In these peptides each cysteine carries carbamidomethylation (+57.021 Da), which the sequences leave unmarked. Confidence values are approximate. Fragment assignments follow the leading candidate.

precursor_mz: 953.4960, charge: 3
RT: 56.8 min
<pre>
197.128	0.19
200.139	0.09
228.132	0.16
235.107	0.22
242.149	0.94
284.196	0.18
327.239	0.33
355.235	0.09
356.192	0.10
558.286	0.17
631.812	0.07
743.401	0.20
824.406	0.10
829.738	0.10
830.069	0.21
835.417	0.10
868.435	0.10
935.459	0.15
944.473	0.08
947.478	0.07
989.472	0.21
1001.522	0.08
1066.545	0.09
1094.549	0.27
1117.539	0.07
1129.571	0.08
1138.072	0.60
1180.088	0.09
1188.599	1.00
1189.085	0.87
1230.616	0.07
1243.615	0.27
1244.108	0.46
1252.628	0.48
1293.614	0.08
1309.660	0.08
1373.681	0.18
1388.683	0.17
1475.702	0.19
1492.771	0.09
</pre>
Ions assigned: y13²⁺ at 824.406; y16²⁺ +QLL at 1001.522; y18²⁺ +GE at 1094.549; y19²⁺ +S at 1138.072; y20²⁺ +T at 1188.599; y21²⁺ +Q at 1252.628; b3 +IGA at 242.149; b4 +I at 355.235; y8-NH3 at 944.473; y10-H2O at 1243.615; y19-NH3²⁺ at 1129.571; y20-NH3²⁺ at 1180.088; y21-NH3²⁺ at 1244.108; a4 at 327.239; precursor-H2O³⁺ at 947.478; int(YA) at 235.107
Leading candidate: IGAIQTSGEQLLKEEHYASETIRER
Est. probability: 90%
Modified residues: none; Error: +3.2 ppm; Intensity explained: 57%; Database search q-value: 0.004; Protein: SH3 domain-containing protein (DPMN_194384, A0A9D3XYY4); Organism: Dreissena polymorpha; Residues whose order the peaks leave open: I1-A3, G8-E9, Q10-L12, K13-R25

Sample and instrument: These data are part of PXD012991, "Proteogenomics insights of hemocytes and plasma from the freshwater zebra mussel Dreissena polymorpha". Species of origin: Dreissena polymorpha. Proteolysis: trypsin. Instrument = Q Exactive.